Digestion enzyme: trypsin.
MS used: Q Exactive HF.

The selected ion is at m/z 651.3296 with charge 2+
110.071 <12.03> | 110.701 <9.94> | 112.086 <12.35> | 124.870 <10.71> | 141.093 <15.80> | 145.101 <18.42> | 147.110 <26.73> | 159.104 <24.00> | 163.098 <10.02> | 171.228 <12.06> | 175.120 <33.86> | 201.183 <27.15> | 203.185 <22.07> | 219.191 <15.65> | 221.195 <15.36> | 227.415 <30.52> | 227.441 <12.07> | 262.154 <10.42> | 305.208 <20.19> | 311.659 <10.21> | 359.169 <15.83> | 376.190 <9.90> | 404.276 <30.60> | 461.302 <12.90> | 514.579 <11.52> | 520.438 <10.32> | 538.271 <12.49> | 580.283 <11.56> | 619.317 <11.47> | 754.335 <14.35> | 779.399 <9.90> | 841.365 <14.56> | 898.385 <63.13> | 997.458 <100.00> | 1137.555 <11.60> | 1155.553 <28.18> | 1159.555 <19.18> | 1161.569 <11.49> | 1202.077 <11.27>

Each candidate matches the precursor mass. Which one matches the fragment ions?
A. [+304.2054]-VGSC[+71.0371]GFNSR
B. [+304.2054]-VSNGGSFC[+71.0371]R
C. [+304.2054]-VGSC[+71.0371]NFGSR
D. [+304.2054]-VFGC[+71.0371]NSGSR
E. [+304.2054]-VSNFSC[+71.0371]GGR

Choice A ([+304.2054]-VGSC[+71.0371]GFNSR). Matched b and y ions per candidate: 10 for A, 3 for B, 8 for C, 4 for D and 3 for E.

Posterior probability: 90%
Peaks accounted for:
898.385 y8
175.120 y1
404.276 b1
359.169 y3-NH3
841.365 y7
754.335 y6
461.302 b2
112.086 imm(R-NH3)
580.283 y5
262.154 y2
779.399 b5
376.190 y3